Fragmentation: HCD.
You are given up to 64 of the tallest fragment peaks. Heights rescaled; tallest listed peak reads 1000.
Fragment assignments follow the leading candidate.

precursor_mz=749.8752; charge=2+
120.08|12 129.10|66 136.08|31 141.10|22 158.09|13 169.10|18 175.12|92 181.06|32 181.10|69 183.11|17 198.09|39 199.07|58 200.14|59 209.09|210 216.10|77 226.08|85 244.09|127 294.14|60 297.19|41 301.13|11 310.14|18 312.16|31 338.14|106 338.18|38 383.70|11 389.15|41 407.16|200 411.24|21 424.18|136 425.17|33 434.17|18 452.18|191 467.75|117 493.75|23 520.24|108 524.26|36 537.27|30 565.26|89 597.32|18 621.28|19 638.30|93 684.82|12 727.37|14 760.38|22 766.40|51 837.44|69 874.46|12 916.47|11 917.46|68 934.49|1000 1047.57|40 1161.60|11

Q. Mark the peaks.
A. {"y1 +R": 175.12, "y2 +Y": 338.18, "y3 +W": 524.26, "y4 +N": 638.30, "y5 +K": 766.40, "y6 +A": 837.44, "y7 +P": 934.49, "y7 2+": 467.75, "y8 +I": 1047.57, "b2 +(pyro)-QP": 209.09, "b3 +E": 338.14, "b4 +N": 452.18, "b5 +I": 565.26, "y1-NH3": 158.09, "y4-NH3": 621.28, "y7-NH3": 917.46, "b4-H2O": 434.17, "a2": 181.10, "a3": 310.14, "a4": 424.18, "a5": 537.27, "int PA-CO": 141.10, "int PA": 169.10, "int AK": 200.14, "int EN-CO": 216.10, "int EN-H2O": 226.08, "int EN": 244.09, "int PAK": 297.19, "int NW": 301.13, "int PAKN": 411.24, "int PAKNW": 597.32, "int PAKNWY": 760.38, "imm Y": 136.08}

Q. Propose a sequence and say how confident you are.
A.
1) (pyro)-QPENIPAKNWYR (99%)

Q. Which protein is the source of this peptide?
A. Collagen alpha-2(I) chain (COL1A2, P08123), residues 1207 to 1218.

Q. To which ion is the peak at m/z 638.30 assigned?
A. The ion y4 accounts for m/z 638.30: the last 4 residues (NWYR), charge 1+.

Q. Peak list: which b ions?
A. b2, b3, b4 and b5.

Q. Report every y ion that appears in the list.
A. y1, y2, y3, y4, y5, y6, y7 and y8.